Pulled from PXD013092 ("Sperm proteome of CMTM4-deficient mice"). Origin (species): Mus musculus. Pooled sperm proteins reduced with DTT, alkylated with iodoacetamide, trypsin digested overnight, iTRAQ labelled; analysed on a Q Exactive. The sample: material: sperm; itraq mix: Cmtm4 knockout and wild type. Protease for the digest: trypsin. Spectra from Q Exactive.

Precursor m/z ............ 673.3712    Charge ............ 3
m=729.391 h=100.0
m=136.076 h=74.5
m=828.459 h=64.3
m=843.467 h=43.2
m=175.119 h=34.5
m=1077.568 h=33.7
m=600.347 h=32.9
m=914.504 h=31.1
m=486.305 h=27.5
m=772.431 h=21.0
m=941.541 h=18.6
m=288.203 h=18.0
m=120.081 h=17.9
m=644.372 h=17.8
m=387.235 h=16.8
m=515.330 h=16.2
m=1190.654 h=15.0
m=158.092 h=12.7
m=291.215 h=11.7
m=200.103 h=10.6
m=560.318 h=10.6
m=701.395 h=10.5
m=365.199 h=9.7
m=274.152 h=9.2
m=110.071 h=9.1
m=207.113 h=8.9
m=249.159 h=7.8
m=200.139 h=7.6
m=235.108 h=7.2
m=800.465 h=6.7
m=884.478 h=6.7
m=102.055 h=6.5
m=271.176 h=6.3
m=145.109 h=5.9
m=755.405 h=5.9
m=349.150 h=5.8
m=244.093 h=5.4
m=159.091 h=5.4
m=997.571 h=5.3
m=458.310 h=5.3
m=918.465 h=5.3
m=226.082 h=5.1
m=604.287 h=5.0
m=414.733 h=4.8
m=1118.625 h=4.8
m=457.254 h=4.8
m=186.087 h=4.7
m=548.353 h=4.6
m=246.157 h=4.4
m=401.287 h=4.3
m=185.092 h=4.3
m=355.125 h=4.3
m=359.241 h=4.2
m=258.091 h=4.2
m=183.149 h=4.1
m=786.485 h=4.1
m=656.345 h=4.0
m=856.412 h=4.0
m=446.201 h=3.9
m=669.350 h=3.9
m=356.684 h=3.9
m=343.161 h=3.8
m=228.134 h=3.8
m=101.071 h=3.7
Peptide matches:
1. (itraq4)-ELVNEVIYAAQENLIR 99%
Modified residues: an iTRAQ 4-plex tag on the N-terminus
Matched intensity: 81%
Backbone bonds with an ion: 15 of 15
Neutral mass: 2017.092 Da
Residues whose order the peaks leave open: none
Assignments:
101.071: immonium Q
102.055: immonium E
136.076: immonium Y
145.109: intact tag
158.092: y1-NH3
175.119: y1
200.103: int(AQ)
200.139: int(NL-CO)
207.113: int(YA-CO)
226.082: int(NE-H2O)
228.134: int(NL)
235.108: int(YA)
244.093: int(NE)
246.157: a1
271.176: y2-NH3
274.152: b1
288.203: y2
343.161: int(VNE)
359.241: a2
387.235: b2
401.287: y3
458.310: a3
486.305: b3
515.330: y4
600.347: b4
644.372: y5
701.395: a5
729.391: b5
755.405: y6-NH3
772.431: y6
800.465: a6
828.459: b6
843.467: y7
914.504: y8
941.541: b7
1077.568: y9
1190.654: y10